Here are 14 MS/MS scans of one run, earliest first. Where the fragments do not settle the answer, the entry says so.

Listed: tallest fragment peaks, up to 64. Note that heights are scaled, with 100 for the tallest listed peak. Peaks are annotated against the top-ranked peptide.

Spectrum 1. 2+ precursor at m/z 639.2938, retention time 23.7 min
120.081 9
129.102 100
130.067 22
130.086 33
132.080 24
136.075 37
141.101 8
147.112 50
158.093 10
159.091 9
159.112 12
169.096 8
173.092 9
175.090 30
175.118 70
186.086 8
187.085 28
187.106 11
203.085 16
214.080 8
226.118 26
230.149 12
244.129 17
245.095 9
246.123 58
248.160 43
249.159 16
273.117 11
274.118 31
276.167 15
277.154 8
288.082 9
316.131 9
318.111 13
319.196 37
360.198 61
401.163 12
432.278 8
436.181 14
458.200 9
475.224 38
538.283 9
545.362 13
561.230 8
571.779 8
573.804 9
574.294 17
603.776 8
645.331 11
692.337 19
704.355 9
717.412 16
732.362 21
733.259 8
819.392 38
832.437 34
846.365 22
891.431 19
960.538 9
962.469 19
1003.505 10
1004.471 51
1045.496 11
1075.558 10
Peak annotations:
y1	175.118
y3	360.198
a2	246.123
y10	1004.471
y4	475.224
y8	819.392
b2	274.118
y7	732.362
y5	574.294
int. GQS	273.117
y6	645.331
y1-NH3	158.093
Imm-W	159.091
y4-NH3	458.200
Candidate peptides:
#1 SWGQSSAVN(+0.98)GQR - 99%

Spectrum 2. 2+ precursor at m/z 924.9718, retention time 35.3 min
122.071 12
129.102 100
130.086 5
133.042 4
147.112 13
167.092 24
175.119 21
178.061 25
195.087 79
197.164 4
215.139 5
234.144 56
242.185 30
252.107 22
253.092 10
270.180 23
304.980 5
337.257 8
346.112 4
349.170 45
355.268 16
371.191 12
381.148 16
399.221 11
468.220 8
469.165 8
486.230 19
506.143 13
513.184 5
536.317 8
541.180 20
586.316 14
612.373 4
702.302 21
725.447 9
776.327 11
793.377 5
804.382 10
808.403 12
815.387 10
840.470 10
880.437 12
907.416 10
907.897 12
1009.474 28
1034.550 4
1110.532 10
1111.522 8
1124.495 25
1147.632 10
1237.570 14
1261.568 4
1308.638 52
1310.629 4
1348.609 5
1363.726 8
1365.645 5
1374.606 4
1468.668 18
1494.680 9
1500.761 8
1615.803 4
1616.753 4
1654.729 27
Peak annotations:
y1-H2O	129.102
y2	234.144
y3	349.170
b2	242.185
y9	1009.474
y10	1124.495
y6	702.302
y4	486.230
b3	355.268
y11	1237.570
y1	147.112
int. LEQ	371.191
b14^2+	808.403
y7	815.387
y14^2+	804.382
b10	1147.632
b7	840.470
y13	1494.680
b6	725.447
b12	1363.726
b3-H2O	337.257
int. SEHN(+0.98)	469.165
y4-H2O	468.220
b13	1500.761
y1-NH3	130.086
y12-NH3	1348.609
y12	1365.645
b14	1615.803
b5	612.373
b9	1034.550
Candidate peptides:
#1 LKLEQIDGHISEHN(+0.98)SK - 99%

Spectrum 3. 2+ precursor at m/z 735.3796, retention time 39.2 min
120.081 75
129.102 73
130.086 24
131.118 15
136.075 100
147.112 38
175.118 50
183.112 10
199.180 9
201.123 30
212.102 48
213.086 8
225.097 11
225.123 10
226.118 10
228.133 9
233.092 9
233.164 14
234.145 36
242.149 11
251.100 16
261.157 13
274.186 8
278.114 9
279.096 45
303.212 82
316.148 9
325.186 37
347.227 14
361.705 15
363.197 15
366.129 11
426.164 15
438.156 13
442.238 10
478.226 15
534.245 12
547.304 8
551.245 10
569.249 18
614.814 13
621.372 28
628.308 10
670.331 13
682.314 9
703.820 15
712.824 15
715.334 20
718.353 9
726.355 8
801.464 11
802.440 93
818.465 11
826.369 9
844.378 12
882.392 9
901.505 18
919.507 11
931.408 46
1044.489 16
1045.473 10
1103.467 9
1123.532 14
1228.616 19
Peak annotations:
y1-H2O	129.102
y1	147.112
y2	234.145
y1-NH3	130.086
y12	1228.616
y9-H2O	901.505
b11	1123.532
y3	347.227
y12^2+	614.814
y13-NH3^2+	670.331
y8	818.465
y9	919.507
b2	242.149
b2-NH3	225.123
y5	547.304
Candidate peptides:
#1 LQN(+0.98)GHTSLAAELSK - 95%

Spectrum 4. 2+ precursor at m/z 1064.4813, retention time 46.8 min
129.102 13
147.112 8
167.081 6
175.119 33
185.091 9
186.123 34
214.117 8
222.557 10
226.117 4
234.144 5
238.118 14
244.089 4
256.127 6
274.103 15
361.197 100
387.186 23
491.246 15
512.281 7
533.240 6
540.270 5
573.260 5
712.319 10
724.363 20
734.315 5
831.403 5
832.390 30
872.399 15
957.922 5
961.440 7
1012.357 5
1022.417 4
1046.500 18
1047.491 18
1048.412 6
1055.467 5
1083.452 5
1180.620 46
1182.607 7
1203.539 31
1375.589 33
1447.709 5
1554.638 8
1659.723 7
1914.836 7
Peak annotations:
y2	361.197
a2	186.123
y13	1375.589
y1	175.119
y11	1203.539
y7	832.390
int. TGN(+0.98)	274.103
int. PSA-H2O	238.118
int. PS	185.091
b2	214.117
y17	1659.723
y8	961.440
y20	1914.836
y4	533.240
int. PS-H2O	167.081
int. PSA	256.127
y20^2+	957.922
precursor-H2O^2+	1055.467
Candidate peptides:
#1 NVPSAGGGIGDGGQEPTTGN(+0.98)WR - 90%

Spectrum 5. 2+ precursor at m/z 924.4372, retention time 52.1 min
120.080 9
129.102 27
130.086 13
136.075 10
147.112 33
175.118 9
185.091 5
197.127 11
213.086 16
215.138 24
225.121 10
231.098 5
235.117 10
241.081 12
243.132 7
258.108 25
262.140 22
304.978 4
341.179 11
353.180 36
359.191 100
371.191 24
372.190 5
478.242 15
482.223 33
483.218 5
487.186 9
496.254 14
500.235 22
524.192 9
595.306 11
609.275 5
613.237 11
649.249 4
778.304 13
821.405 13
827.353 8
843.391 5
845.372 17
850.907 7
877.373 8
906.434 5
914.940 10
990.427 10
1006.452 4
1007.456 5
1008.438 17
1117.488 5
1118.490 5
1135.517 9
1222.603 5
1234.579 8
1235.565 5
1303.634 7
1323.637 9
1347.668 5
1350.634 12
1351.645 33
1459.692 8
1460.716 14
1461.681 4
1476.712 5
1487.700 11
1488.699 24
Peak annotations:
y3	359.191
b3-H2O	353.180
b4-H2O	482.223
y1	147.112
y1-H2O	129.102
int. QE	258.108
a2	215.138
b3	371.191
y2	262.140
b4	500.235
y7	845.372
y8	1008.438
int. PD	213.086
y4-H2O	478.242
y4	496.254
y1-NH3	130.086
y3-H2O	341.179
int. PV	197.127
b5-H2O	595.306
b2-H2O	225.121
y8-H2O	990.427
Imm-Y	136.075
int. HP	235.117
int. PVE(+23.96)H	487.186
y12-H2O	1459.692
y7-H2O	827.353
b2	243.132
y14-H2O^2+	850.907
y10-H2O^2+	609.275
int. PD-CO	185.091
y10	1235.565
y9-H2O	1118.490
y5	649.249
Candidate peptides:
#1 ELQELVQYPVEHPDK and an aluminium ion in place of three protons (+23.958 Da), position not fixed by the fragments - 90%

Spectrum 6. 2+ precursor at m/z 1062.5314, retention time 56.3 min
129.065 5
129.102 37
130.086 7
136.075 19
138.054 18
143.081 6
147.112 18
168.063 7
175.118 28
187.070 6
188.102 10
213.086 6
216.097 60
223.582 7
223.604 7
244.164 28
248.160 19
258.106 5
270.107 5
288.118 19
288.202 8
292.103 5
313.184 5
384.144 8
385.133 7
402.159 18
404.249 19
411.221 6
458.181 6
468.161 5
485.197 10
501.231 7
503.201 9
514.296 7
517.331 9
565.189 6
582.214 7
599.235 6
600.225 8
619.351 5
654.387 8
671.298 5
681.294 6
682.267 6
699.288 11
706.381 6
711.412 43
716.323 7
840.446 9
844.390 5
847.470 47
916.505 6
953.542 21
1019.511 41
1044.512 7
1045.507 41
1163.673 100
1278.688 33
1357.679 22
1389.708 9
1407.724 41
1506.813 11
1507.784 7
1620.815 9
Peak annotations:
y11	1163.673
b2	216.097
y7	711.412
y13	1407.724
y1-H2O	129.102
y12	1278.688
y9	953.542
y4	404.249
int. TGE	288.118
y2	248.160
b4	402.159
y1	147.112
y14	1506.813
b7-NH3	699.288
b5-H2O	485.197
a2	188.102
y8	840.446
y13-H2O	1389.708
b5	503.201
y5	517.331
b6-NH3	600.225
y6	654.387
b4-H2O	384.144
y1-NH3	130.086
b4-NH3	385.133
b7	716.323
int. DP	213.086
b6-H2O	599.235
int. GE	187.070
int. TGE-H2O	270.107
Candidate peptides:
#1 NTGETNVEDPILEGHLGVTK selected as M+1 - 99%

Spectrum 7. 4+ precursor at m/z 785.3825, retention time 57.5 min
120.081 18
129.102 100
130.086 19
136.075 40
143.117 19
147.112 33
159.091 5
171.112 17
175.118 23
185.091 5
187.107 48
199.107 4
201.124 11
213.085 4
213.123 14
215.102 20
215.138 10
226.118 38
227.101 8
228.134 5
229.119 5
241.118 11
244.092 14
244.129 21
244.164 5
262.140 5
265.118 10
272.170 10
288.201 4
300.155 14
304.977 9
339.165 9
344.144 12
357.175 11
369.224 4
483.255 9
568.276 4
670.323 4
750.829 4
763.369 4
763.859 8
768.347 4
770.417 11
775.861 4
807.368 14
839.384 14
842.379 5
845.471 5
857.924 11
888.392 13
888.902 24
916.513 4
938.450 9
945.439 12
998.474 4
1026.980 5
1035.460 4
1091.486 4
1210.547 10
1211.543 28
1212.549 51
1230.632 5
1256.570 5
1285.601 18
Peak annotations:
y1-H2O	129.102
a2	187.107
y1	147.112
b2	215.102
y1-NH3	130.086
b3	344.144
y18^2+	857.924
y13	1230.632
y8	845.471
y9	916.513
Candidate peptides:
#1 DVELNELEPEKQPMNAADGAAAGEKN(+0.98)GLVK - 55%
#2 something else - 45%

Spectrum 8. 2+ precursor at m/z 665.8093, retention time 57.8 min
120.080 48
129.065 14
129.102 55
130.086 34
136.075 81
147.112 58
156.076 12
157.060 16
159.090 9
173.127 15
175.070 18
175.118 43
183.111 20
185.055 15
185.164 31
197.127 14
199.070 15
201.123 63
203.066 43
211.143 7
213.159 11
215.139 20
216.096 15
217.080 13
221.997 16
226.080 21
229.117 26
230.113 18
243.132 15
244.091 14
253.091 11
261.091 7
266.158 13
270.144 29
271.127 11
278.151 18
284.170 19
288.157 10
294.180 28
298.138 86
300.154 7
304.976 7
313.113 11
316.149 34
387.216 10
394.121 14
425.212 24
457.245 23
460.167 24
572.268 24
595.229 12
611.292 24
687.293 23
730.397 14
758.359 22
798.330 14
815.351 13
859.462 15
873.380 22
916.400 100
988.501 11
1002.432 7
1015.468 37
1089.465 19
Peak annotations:
y7	916.400
b3-H2O	298.138
Imm-Y	136.075
int. SL	201.123
y1	147.112
y1-H2O	129.102
Imm-F	120.080
b2	203.066
y8	1015.468
b3	316.149
y1-NH3	130.086
int. LV-CO	185.164
y2	294.180
y4	572.268
int. TQDD	460.167
y5	687.293
y3	457.245
int. SL-H2O	183.111
int. TQ	230.113
a2	175.070
b2-H2O	185.055
int. SL-CO	173.127
int. QD-CO	216.096
y6-NH3	798.330
int. DDY	394.121
int. QD	244.091
y6	815.351
int. LV	213.159
a3	288.157
Candidate peptides:
#1 N(+0.98)SLVTQDDYFK - 98%

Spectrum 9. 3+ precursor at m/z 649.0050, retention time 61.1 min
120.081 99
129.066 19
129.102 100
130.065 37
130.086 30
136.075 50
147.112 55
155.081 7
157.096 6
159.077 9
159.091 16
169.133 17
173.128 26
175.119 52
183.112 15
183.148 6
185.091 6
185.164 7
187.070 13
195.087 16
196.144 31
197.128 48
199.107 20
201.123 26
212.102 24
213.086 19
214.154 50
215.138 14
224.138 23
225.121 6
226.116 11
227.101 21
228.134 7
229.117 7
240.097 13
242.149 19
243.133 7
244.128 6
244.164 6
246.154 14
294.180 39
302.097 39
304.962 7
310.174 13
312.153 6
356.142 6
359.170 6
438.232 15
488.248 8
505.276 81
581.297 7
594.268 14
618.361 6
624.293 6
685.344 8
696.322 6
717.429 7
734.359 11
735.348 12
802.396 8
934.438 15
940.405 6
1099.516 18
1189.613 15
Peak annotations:
y1-H2O	129.102
Imm-F	120.081
y4	505.276
y1	147.112
a2	214.154
y2	294.180
int. N(+0.98)GE	302.097
y1-NH3	130.086
b2-H2O	224.138
b2	242.149
b4-H2O	438.232
y10	1189.613
y4-NH3	488.248
y14^2+	802.396
y6	717.429
b2-NH3	225.121
y5	618.361
int. PNF	359.170
b6-H2O	624.293
Candidate peptides:
#1 QLVN(+0.98)GEINDDKVIPNFK selected as M+1 - 90%

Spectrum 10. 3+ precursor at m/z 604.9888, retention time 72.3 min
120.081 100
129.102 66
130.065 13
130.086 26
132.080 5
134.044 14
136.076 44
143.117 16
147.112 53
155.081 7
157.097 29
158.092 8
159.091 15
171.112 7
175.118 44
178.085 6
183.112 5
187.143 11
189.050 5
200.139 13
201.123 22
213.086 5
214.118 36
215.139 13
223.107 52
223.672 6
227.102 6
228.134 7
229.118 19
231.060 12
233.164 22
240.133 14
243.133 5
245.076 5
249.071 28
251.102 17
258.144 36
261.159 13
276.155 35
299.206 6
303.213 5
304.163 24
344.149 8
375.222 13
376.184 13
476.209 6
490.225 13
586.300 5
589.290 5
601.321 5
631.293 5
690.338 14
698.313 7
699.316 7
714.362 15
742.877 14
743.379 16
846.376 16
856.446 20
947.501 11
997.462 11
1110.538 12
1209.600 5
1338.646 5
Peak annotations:
a2	129.102
y1	147.112
y2-H2O	258.144
b3	214.118
y2	276.155
b2	157.097
y1-NH3	130.086
y16^2+	856.446
y13^2+ iso1	743.379
y12^2+	714.362
y13^2+	742.877
y3	375.222
int. GGL	228.134
b12-NH3^2+	589.290
y10^2+	601.321
Candidate peptides:
#1 VGGLGPEADRLEELVEK selected as M+2 - 99%

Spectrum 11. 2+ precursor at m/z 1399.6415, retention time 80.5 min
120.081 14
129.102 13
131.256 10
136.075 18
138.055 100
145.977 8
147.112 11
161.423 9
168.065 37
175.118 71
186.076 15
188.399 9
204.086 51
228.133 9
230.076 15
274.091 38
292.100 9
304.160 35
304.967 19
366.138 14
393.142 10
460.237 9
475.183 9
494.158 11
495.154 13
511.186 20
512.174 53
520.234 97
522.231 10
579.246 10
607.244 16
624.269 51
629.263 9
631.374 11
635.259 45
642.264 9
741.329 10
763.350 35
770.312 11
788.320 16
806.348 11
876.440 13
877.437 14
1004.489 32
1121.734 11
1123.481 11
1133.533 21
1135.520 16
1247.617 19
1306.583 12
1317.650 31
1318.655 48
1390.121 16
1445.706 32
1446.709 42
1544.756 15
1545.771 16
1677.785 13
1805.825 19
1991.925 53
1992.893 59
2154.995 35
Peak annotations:
y4	520.234
y1	175.118
y17	1991.925
b6-NH3	512.174
b7-H2O	624.269
y11 iso1	1318.655
y5	635.259
y12	1446.709
y18	2154.995
y2	304.160
y6	763.350
y8	1004.489
y11	1317.650
y9	1133.533
b6-H2O	511.186
y15	1805.825
Imm-Y	136.075
precursor-NH3^2+	1390.121
y13	1545.771
b8-NH3	788.320
y7 iso1	877.437
y7	876.440
int. NL	228.133
Candidate peptides:
#1 EGGGNNLYGEEMVQ(+0.98)ALEQLKDSEER selected as M+2 - 75%
#2 EGGGNNLYGEEMVQALEQLKDSEER selected as M+3 - 15%

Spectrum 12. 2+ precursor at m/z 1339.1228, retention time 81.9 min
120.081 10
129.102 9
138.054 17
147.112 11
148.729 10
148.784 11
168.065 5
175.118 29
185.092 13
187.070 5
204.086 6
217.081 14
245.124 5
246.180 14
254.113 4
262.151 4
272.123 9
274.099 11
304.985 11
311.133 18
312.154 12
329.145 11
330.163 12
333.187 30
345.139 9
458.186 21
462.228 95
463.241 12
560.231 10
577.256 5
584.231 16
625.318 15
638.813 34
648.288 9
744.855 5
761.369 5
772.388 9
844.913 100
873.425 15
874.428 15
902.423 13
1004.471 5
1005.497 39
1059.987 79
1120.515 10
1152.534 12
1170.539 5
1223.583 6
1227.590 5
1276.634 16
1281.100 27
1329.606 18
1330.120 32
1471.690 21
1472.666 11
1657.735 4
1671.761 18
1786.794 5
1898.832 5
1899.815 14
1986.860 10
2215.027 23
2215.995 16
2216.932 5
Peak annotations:
y15^2+	844.913
y4	462.228
y18^2+	1059.987
y9	1005.497
y11^2+	638.813
precursor-NH3^2+	1330.120
y3	333.187
y1	175.118
y22^2+	1281.100
b19	2215.027
y13-NH3	1471.690
b14	1671.761
precursor-H2O^2+	1329.606
y11	1276.634
y19-H2O	2215.995
b2	217.081
y16^2+	902.423
b3	330.163
b3-H2O	312.154
y10	1120.515
y5-NH3	560.231
y6	648.288
b16-NH3	1898.832
y13^2+	744.855
y16-NH3	1786.794
y2-NH3	245.124
int. AD	187.070
y7	761.369
y19-NH3	2216.932
b10-H2O	1170.539
y5	577.256
y2	262.151
Candidate peptides:
#1 DTILDWEDSLPDRDLMLADEASR selected as M+1 - 99%

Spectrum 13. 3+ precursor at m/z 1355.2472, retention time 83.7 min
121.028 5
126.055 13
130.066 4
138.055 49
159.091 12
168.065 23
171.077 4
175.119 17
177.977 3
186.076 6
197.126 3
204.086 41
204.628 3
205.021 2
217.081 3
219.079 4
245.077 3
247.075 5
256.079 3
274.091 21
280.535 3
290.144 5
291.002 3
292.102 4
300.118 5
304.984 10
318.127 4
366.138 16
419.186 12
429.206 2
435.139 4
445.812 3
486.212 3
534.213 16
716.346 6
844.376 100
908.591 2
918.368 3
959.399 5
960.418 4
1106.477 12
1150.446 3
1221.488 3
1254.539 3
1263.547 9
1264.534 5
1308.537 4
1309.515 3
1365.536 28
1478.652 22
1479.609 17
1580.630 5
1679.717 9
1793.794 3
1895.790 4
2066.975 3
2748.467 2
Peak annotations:
y7	844.376
y12	1365.536
y13	1478.652
y1	175.119
b13	1479.609
y4	534.213
y9	1106.477
y3	419.186
Imm-W	159.091
b11	1263.547
b15	1679.717
int. SET-H2O	300.118
b2	247.075
b14	1580.630
y8	959.399
y2	290.144
y11	1308.537
a2	219.079
b4	435.139
b17	1895.790
int. SET	318.127
int. TD	217.081
y10	1221.488
b10	1150.446
y16	1793.794
int. DE	245.077
Candidate peptides:
#1 DMMGLTDDRDISETVSETWSTDVLGSDFDPNVDEDR selected as M+1 - 99%

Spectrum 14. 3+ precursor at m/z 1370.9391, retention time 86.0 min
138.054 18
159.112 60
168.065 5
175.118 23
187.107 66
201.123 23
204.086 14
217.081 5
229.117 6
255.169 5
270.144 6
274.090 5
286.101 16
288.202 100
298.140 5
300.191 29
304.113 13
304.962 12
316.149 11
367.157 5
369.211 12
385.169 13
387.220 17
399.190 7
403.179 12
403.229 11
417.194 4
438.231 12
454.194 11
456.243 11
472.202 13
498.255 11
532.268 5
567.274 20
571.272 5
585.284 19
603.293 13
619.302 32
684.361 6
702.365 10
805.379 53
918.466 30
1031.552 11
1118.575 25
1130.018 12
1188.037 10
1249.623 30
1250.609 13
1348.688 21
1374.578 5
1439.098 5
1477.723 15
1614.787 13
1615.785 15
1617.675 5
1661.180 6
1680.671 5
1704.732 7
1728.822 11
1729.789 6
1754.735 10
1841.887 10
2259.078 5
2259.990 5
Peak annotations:
y2	288.202
b2	187.107
a2	159.112
y6	805.379
y5	619.302
y10	1249.623
y7	918.466
b3	300.191
y9	1118.575
y1	175.118
int. LS	201.123
y11	1348.688
b6-H2O	585.284
b4	387.220
int. SSE-H2O	286.101
y12	1477.723
y13 iso1	1615.785
y13	1614.787
b6	603.293
int. SSE	304.113
int. SSEV	403.179
b4-H2O	369.211
y19^2+	1130.018
y8	1031.552
int. SEV	316.149
b5-H2O	456.243
y3	403.229
y14	1728.822
y15	1841.887
b7	702.365
y30^2+	1704.732
int. EV	229.117
y29^2+	1661.180
b7-H2O	684.361
y19	2259.078
y28^2+	1617.675
int. SEV-H2O	298.140
int. SE	217.081
y4	532.268
int. LSSE	417.194
Candidate peptides:
#1 SVLSSEVSSGTEAEEEDDGMNDLNHEVMSLIWSEDLR selected as M+1 - 95%

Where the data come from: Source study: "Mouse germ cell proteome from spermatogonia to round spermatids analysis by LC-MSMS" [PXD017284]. This one is from Mus musculus. Lysis in urea/thiourea/SDS buffer, DTT reduction, IAM alkylation, trypsin digestion; high-pH reversed-phase fractionation into five fractions; Ultimate 3000 nanoLC with Q Exactive HF data-dependent MS/MS. Sample details: material: male germ cells; fraction: fraction 1. For digestion, trypsin was used. Acquisition details: instrument Q Exactive HF, fragmentation HCD.